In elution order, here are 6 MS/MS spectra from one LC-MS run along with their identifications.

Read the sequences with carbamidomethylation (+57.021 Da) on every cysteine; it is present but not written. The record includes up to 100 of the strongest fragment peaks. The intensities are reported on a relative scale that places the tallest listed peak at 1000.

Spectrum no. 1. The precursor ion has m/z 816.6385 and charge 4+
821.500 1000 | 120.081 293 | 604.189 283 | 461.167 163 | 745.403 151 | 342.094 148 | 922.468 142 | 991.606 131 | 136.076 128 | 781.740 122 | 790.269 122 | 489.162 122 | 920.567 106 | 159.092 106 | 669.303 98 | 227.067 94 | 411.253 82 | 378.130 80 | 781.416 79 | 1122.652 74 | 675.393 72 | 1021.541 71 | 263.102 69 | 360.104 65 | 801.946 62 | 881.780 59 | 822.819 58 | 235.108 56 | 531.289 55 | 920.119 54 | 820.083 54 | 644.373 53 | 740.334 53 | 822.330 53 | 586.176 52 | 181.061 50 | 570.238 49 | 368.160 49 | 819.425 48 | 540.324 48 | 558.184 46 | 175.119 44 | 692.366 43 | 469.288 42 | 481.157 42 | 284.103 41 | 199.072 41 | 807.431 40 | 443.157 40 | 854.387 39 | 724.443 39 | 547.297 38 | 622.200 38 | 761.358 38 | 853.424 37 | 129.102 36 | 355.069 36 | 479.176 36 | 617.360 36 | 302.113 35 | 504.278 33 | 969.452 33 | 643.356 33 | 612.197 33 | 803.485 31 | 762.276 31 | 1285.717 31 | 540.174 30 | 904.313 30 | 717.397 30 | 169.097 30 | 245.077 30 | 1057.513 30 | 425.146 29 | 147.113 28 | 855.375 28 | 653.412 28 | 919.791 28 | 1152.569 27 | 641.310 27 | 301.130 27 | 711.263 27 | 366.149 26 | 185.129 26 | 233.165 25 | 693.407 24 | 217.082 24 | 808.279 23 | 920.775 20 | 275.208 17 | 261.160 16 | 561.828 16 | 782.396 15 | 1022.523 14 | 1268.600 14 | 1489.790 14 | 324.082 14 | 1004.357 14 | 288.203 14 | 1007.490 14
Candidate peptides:
1) EDDFDWNPADRDNAIGFYMAVPALAGHKK - 99%
Chemical formula: C146H211N39O45S; Intensity explained: 65%; Protein: Epidermal growth factor-like protein 6 (EGFL6, Q8IUX8)
Ion assignments:
y1 147.11
y2 275.21
y4 469.29
y5 540.32
y6 653.41
y7 724.44
y8 821.50
y8 2+ 411.25
y9 920.57
y10 991.61
y11 1122.65
y11 2+ 561.83
y12 1285.72
y12 2+ 643.36
y14 1489.79
y14 2+ 745.40
y15 2+ 801.95
y23 3+ 819.43
y25 3+ 919.79
b2 245.08
b3 360.10
b5 622.20
b6 808.28
y1-H2O 129.10
y19-NH3 2+ 1021.54
b2-H2O 227.07
b3-H2O 342.09
b4-H2O 489.16
b5-H2O 604.19
b6-H2O 790.27
b7-H2O 904.31
b14-H2O 2+ 822.33
b14-NH3 2+ 822.82
a2 217.08
PA internal 169.10
AI internal 185.13
DF-CO internal 235.11
DF internal 263.10
WN internal 301.13
DW internal 302.11
YMA internal 366.15
GFY internal 368.16
DDF internal 378.13
PALAGH internal 547.30
Imm-F 120.08
Imm-Y 136.08
Imm-W 159.09
y25 3+ isotope 920.12

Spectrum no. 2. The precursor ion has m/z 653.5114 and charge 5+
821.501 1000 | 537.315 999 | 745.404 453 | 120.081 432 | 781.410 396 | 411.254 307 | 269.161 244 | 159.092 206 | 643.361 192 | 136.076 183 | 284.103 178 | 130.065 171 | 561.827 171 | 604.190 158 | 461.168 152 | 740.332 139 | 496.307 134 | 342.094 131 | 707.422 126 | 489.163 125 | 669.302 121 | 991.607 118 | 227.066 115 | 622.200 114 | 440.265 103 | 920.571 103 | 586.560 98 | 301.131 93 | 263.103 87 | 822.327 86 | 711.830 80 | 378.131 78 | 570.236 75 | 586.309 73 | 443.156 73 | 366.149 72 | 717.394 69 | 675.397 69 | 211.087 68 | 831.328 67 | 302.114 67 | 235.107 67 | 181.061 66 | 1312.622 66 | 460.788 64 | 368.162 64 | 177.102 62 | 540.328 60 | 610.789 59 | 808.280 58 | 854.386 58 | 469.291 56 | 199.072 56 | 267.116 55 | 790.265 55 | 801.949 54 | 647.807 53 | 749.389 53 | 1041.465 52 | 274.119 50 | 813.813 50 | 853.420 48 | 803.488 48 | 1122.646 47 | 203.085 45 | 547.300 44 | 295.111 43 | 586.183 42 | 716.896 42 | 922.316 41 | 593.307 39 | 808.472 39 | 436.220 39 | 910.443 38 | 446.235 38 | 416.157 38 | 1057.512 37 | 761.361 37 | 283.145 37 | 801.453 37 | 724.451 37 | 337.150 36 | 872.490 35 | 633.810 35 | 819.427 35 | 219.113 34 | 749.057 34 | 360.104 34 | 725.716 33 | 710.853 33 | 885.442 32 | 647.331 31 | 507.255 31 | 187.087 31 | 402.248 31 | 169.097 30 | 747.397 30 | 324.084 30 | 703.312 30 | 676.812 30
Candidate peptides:
1) EDDFDWNPADRDNAIGFYMAVPALAGHKK - 99%
Chemical formula: C146H211N39O45S; Intensity explained: 60%; Protein: Epidermal growth factor-like protein 6 (EGFL6, Q8IUX8)
Ion assignments:
y4 469.29
y5 540.33
y7 724.45
y8 821.50
y8 2+ 411.25
y9 920.57
y9 2+ 460.79
y10 991.61
y10 2+ 496.31
y11 1122.65
y11 2+ 561.83
y12 2+ 643.36
y13 2+ 716.90
y14 2+ 745.40
y15 2+ 801.95
y21 3+ 749.06
y22 3+ 781.41
y23 3+ 819.43
b3 360.10
b5 622.20
b6 808.28
b7 922.32
b14 2+ 831.33
y7-NH3 707.42
b2-H2O 227.07
b3-H2O 342.09
b4-H2O 489.16
b5-H2O 604.19
b6-H2O 790.27
b14-H2O 2+ 822.33
PA internal 169.10
MA internal 203.09
DF-CO internal 235.11
DF internal 263.10
YM-CO internal 267.12
DW-CO internal 274.12
YM internal 295.11
WN internal 301.13
DW internal 302.11
YMA internal 366.15
GFY internal 368.16
DDF internal 378.13
DWN internal 416.16
PALAGH internal 547.30
Imm-F 120.08
Imm-Y 136.08
Imm-W 159.09
y13 2+ isotope 717.39
y21 3+ isotope 749.39

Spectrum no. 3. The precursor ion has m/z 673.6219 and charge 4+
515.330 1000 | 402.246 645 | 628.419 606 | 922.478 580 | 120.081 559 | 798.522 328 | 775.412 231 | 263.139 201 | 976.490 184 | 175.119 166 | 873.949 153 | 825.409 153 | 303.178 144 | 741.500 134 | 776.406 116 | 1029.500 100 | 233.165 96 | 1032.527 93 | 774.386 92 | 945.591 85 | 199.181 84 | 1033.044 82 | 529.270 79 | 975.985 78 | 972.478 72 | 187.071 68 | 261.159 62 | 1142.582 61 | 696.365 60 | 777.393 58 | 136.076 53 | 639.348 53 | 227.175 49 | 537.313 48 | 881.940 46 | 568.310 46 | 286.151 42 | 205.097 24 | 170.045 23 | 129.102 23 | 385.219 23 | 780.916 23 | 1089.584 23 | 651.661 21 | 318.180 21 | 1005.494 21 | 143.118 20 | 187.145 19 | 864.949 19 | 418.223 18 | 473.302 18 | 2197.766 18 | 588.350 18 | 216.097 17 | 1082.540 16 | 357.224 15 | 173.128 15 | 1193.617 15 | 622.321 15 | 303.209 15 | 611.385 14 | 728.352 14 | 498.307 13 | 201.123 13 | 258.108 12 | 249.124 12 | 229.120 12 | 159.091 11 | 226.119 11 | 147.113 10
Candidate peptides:
1) SLRGDVFFPKVNEAGEFGLILVQR - 99%
Chemical formula: C124H195N33O34; Intensity explained: 75%; Protein: Epidermal growth factor-like protein 6 (EGFL6, Q8IUX8)
Ion assignments:
y1 175.12
y2 303.18
y3 402.25
y4 515.33
y5 628.42
y6 741.50
y7 798.52
y8 945.59
y8 2+ 473.30
b2 201.12
b3 357.22
b5 529.27
b7 775.41
b8 922.48
b14 2+ 780.92
b16 2+ 873.95
b18 2+ 975.99
b19 2+ 1032.53
y2-NH3 286.15
y3-NH3 385.22
y4-NH3 498.31
y5-NH3 611.39
b16-H2O 2+ 864.95
a2 173.13
GE internal 187.07
LI-CO internal 199.18
FG internal 205.10
LI internal 227.18
EAG internal 258.11
FGL internal 318.18
PKVNE internal 568.31
PKVNEA internal 639.35
Imm-F 120.08

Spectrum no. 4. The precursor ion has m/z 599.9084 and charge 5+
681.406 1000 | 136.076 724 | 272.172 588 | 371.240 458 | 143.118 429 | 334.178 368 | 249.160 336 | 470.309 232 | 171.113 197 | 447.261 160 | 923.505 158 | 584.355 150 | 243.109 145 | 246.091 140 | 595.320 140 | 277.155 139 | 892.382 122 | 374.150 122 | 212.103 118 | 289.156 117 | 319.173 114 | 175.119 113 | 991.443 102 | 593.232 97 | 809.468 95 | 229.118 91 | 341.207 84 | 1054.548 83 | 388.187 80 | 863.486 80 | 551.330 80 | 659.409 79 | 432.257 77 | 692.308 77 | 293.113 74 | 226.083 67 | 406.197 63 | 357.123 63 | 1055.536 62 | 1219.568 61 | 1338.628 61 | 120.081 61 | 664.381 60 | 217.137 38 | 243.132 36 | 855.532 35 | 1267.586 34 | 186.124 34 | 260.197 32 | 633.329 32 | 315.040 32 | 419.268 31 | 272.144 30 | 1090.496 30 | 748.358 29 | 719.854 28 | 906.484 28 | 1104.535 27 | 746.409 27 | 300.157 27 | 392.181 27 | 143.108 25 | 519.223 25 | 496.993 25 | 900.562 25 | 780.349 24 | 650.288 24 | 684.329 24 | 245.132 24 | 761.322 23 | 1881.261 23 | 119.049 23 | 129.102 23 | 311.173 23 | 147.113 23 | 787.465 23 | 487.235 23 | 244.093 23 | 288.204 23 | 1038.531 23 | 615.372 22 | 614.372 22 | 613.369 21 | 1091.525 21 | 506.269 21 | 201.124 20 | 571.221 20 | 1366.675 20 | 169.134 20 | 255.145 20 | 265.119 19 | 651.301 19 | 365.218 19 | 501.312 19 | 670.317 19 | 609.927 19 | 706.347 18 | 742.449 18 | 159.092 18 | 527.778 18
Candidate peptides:
1) AVYLGELPHDQDVVEYIMNQPNVVPR - 99%
Chemical formula: C134H207N35O41S; Intensity explained: 75%; Protein: UDP-glucose:glycoprotein glucosyltransferase 1 (UGGT1, Q9NYU2)
Ion assignments:
y1 175.12
y2 272.17
y3 371.24
y3 2+ 186.12
y4 470.31
y5 584.36
y6 681.41
y6 2+ 341.21
y7 809.47
y8 923.51
y9 1054.55
y9 2+ 527.78
b2 171.11
b3 334.18
b4 447.26
b6 633.33
b7 746.41
b12 1338.63
y2-NH3 255.15
y6-NH3 664.38
y8-NH3 906.48
a2 143.12
a4 419.27
VE-CO internal 201.12
PN internal 212.10
IM-CO internal 217.14
VE internal 229.12
NQ internal 243.11
EL internal 243.13
DQ internal 244.09
IM internal 245.13
MN internal 246.09
YL-CO internal 249.16
EY-CO internal 265.12
YL internal 277.16
EY internal 293.11
LGE internal 300.16
PNV internal 311.17
MNQ internal 374.15
EYI-H2O internal 388.19
VEY internal 392.18
EYI internal 406.20
IMNQ internal 487.24
PHDQD internal 593.23
Imm-Y 136.08

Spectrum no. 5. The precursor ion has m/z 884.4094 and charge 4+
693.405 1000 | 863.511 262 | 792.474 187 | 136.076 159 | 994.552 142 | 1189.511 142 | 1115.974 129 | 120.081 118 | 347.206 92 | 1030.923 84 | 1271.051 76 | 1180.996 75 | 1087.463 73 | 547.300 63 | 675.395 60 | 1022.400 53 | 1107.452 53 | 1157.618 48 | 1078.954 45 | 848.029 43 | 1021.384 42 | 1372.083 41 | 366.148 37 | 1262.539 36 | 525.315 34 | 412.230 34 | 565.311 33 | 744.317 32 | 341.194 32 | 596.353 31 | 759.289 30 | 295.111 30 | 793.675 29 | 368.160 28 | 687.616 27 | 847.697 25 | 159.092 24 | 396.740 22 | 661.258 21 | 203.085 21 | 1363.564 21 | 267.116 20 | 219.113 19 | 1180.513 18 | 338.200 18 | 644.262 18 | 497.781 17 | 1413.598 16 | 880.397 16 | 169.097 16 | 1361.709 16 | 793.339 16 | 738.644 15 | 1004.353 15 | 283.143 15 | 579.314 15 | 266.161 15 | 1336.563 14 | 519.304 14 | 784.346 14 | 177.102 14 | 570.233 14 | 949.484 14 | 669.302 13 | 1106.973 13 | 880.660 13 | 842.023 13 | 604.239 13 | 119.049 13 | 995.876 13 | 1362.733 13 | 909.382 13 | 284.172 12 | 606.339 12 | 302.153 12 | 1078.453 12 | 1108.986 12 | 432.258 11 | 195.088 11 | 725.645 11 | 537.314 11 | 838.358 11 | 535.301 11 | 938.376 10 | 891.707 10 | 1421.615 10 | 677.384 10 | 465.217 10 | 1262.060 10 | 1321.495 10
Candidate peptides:
1) QDREDDFDWNPADRDNAIGFYMAVPALAGHK - 98%
Chemical formula: C155H224N44O50S; Intensity explained: 89%; Protein: Epidermal growth factor-like protein 6 (EGFL6, Q8IUX8)
Ion assignments:
y2 284.17
y3 341.19
y4 412.23
y5 525.32
y6 596.35
y7 693.41
y7 2+ 347.21
y8 792.47
y8 2+ 396.74
y9 863.51
y9 2+ 432.26
y10 994.55
y10 2+ 497.78
y11 1157.62
y11 2+ 579.31
y13 1361.71
b5 644.26
b6 759.29
b8 1021.38
b9 2+ 604.24
b10 2+ 661.26
b15 2+ 938.38
b17 2+ 1030.92
b17 3+ 687.62
b18 2+ 1087.46
b19 2+ 1115.97
b19 3+ 744.32
b20 2+ 1189.51
b20 3+ 793.34
b21 2+ 1271.05
b21 3+ 847.70
b22 2+ 1336.56
b23 2+ 1372.08
b24 2+ 1421.62
y2-H2O 266.16
b8-NH3 1004.35
b17-NH3 2+ 1022.40
b18-H2O 2+ 1078.45
b18-NH3 2+ 1078.95
b19-H2O 2+ 1106.97
b19-NH3 2+ 1107.45
b20-H2O 2+ 1180.51
b20-NH3 2+ 1181.00
b21-NH3 2+ 1262.54
b23-NH3 2+ 1363.56
PA internal 169.10
GH internal 195.09
MA internal 203.09
YM-CO internal 267.12
NPA internal 283.14
YM internal 295.11
MAV internal 302.15
YMA internal 366.15
GFY internal 368.16
YMAV internal 465.22
PALAGH internal 547.30
Imm-F 120.08
Imm-Y 136.08
Imm-W 159.09
b20 3+ isotope 793.68
b21 3+ isotope 848.03

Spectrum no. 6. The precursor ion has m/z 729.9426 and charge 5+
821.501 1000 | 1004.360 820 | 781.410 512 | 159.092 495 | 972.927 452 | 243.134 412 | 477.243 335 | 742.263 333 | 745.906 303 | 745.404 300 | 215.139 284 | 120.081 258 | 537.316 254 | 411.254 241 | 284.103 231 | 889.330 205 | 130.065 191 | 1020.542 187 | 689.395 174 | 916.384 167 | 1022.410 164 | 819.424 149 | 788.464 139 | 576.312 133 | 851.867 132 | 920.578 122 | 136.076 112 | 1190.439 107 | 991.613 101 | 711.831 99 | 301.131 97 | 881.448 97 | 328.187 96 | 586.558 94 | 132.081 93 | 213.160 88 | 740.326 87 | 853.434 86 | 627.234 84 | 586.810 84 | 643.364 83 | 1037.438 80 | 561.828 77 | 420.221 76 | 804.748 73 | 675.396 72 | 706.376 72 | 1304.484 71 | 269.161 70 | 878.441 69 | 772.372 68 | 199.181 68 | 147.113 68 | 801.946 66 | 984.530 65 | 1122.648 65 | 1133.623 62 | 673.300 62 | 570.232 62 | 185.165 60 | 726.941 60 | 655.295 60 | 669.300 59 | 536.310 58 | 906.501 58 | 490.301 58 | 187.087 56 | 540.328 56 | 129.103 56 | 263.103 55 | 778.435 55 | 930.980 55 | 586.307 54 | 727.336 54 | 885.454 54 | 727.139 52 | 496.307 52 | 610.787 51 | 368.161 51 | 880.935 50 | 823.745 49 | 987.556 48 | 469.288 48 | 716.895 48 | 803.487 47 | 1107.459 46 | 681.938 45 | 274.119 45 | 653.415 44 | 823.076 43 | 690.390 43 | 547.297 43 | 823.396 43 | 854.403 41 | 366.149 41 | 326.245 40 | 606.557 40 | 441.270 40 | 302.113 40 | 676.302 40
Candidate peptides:
1) [-17.0265]-QDREDDFDWNPADRDNAIGFYMAVPALAGHKK - 99%
Chemical formula: C161H233N45O51S; Intensity explained: 52%; Protein: Epidermal growth factor-like protein 6 (EGFL6, Q8IUX8)
Ion assignments:
y1 147.11
y4 469.29
y5 540.33
y6 653.42
y8 821.50
y8 2+ 411.25
y9 920.58
y10 991.61
y10 2+ 496.31
y11 1122.65
y11 2+ 561.83
y12 2+ 643.36
y13 2+ 716.90
y14 2+ 745.40
y15 2+ 801.95
y22 3+ 781.41
y23 3+ 819.42
y24 3+ 881.45
b5 627.23
b6 742.26
b7 889.33
b8 1004.36
b9 1190.44
b10 1304.48
b17 2+ 1022.41
b17 3+ 681.94
b19 2+ 1107.46
y1-H2O 129.10
DF internal 263.10
DW-CO internal 274.12
WN internal 301.13
DW internal 302.11
YMA internal 366.15
GFY internal 368.16
PALAGH internal 547.30
PADRDN internal 669.30
Imm-F 120.08
Imm-Y 136.08
Imm-W 159.09
y14 2+ isotope 745.91

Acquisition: Material from Homo sapiens was analysed. The protease here was trypsin. Which fragmentation method? HCD.